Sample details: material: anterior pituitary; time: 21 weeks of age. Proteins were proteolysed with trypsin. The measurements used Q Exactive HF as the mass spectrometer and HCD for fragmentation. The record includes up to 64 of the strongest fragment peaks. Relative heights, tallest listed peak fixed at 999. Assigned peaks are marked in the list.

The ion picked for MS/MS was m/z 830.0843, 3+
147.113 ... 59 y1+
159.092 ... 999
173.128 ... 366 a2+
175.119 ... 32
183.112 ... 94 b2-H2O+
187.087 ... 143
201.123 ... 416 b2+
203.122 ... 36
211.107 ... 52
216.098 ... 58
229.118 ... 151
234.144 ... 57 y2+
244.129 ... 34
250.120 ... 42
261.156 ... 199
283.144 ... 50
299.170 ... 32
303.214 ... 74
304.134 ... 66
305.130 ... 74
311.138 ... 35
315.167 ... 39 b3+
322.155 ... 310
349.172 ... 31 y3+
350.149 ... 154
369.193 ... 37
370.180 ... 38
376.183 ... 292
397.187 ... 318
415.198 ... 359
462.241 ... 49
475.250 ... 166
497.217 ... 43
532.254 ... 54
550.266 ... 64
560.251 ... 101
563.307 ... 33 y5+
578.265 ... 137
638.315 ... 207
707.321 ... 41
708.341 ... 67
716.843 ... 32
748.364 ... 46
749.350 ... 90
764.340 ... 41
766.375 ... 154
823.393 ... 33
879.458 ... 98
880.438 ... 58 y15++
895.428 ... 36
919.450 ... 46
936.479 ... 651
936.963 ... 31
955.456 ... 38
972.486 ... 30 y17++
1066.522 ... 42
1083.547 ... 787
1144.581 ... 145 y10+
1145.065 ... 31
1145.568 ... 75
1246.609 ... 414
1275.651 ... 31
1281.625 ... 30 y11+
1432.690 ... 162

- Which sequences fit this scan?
  TVNTEALMTVFHPQNLETLDSK
Confidence in the match: near certain